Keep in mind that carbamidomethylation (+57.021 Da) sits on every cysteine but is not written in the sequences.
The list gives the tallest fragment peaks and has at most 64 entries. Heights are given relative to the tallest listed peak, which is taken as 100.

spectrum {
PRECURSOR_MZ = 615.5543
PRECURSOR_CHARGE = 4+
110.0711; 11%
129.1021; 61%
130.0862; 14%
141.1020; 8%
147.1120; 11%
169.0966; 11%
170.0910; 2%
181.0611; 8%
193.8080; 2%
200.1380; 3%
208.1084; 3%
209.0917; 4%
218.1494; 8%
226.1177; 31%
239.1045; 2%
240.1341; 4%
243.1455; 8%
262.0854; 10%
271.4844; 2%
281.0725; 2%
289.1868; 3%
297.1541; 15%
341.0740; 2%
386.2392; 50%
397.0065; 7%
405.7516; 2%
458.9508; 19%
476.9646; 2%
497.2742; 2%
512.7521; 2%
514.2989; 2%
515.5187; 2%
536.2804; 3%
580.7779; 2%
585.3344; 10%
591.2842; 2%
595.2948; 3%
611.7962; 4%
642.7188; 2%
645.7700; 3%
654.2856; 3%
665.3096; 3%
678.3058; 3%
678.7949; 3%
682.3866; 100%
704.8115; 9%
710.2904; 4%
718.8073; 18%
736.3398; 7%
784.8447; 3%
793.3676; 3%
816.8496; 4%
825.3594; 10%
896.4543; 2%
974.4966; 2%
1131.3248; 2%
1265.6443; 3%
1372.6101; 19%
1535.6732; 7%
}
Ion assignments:
110.0711 H immonium
129.1021 y1-18
130.0862 y1-17
141.1020 PA-28 internal
147.1120 y1
169.0966 PA internal
200.1380 y2-18
218.1494 y2
226.1177 QP internal
240.1341 PAA internal
243.1455 NK internal
262.0854 b2
289.1868 y3
297.1541 PAQ internal
386.2392 y4
497.2742 y5-17
514.2989 y5
536.2804 PAQPAA internal
585.3344 y6
645.7700 b12-17(2+)
654.2856 b12(2+)
682.3866 y7
710.2904 b13-17(2+)
718.8073 b13(2+)
816.8496 b15-17(2+)
825.3594 b15(2+)
1372.6101 b13-64
1535.6732 b14
Matches: {"NM[+15.9949]NHGQGGQRPNEVNKPAQPAAK": "very strong"}
Modifications: oxidation on M2; Molecular formula: C100H163N37O34S; Cleavages seen: 12 of 22; Residues whose order the peaks leave open: N1-M2, N3-N12

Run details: The study covers Spodoptera frugiperda and Trichoplusia ni. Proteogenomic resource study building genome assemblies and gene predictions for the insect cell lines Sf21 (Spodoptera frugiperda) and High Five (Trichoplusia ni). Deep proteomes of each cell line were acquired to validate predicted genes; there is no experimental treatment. Sample conditions: strain: Sf21; material: cells; extract: tryptic peptides, high pH reversed-phase prefractionated; method: MaxQuant Andromeda peak list, HCD FTMS. Proteins were cut into peptides with trypsin. Fragments with a clear isotope pattern were recalculated as singly charged ions.